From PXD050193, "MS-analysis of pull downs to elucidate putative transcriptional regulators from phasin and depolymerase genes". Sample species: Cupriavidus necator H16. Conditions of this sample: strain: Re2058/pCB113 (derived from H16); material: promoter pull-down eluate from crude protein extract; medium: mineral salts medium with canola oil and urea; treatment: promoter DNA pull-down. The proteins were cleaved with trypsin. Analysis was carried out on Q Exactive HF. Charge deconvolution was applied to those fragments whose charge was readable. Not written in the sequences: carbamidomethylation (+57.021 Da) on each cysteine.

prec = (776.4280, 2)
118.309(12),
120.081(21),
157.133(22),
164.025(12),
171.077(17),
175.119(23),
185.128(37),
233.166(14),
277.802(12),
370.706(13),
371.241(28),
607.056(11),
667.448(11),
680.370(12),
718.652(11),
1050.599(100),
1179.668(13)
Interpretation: LASTEPNLQNIPVR
ID confidence: highly likely, 90%
Modified residues: none; Chemical formula: C67H114N20O22; Precursor mass error: -0.1 ppm; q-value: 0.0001; Source protein: DNA polymerase I (polA, Q0K851); Position in protein: 679-692; Observed mass: 1550.841 Da; Stretches of unproven order: L1-A2, S3-E5, P6-I11, P12-V13
Explained peaks: 157.13 a2; 175.12 y1; 185.13 b2; 371.24 y3; 680.37 PNLQNI internal; 1050.60 y9